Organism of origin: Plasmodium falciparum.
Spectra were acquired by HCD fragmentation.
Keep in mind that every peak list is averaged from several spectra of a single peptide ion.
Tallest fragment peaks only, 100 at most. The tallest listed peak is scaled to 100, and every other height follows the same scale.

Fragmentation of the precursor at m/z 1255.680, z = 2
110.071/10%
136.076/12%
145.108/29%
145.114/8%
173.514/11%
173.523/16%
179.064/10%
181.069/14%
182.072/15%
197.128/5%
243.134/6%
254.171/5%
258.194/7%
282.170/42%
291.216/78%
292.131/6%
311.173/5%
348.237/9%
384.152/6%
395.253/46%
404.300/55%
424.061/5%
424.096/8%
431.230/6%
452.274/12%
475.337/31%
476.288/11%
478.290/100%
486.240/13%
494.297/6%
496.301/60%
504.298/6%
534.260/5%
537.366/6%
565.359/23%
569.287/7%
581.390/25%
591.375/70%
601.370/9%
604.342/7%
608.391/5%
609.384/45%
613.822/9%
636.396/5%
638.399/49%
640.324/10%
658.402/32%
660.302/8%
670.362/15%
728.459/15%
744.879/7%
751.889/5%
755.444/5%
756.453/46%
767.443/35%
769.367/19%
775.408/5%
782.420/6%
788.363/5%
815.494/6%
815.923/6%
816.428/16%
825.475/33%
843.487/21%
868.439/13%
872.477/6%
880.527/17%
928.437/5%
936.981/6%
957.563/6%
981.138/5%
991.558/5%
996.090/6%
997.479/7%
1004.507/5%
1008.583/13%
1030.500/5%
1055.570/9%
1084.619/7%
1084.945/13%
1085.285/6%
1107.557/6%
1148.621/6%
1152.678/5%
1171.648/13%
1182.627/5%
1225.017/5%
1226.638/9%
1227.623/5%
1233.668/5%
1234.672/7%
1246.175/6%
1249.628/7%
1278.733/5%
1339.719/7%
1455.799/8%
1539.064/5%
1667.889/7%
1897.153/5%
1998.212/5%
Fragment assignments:
291.216: y1 +K(itraq4)
404.300: y2 +I
475.337: y3 +A
638.399: y4 +Y
767.443: y5 +E
880.527: y6 +I
1008.583: y7 +Q
1171.648: y8 +Y
1455.799: y11 +GNL
1667.889: y13 +PD
282.170: b1 +(itraq4)-H
395.253: b2 +L
496.301: b3 +T
609.384: b4 +I
756.453: b5 +F
843.487: b6 +S
1055.570: b8 +PD
1226.638: b10 +GN
613.822: b10++
1339.719: b11 +L
670.362: b11++
751.889: b12++ +Y
815.923: b13++ +Q
936.981: b15++ +IE
991.558: y7-NH3
478.290: b3-H2O
591.375: b4-H2O
825.475: b6-H2O
254.171: a1
581.390: a4
728.459: a5
815.494: a6
243.134: internal IE
292.131: internal YQ
384.152: internal PDGN
534.260: internal YQIE
660.302: internal PDGNLY
110.071: Imm-H
136.076: Imm-Y
145.108: cleaved tag
1227.623: b10 M+1
Ranking:
1) (itraq4)-HLTIFSPDGNLYQIEYAIK(itraq4), probability 0.99
Theoretical neutral mass: 2509.3460 Da | Bond coverage: 16 of 18 | Order not shown by the fragments: P7-D8, G9-N10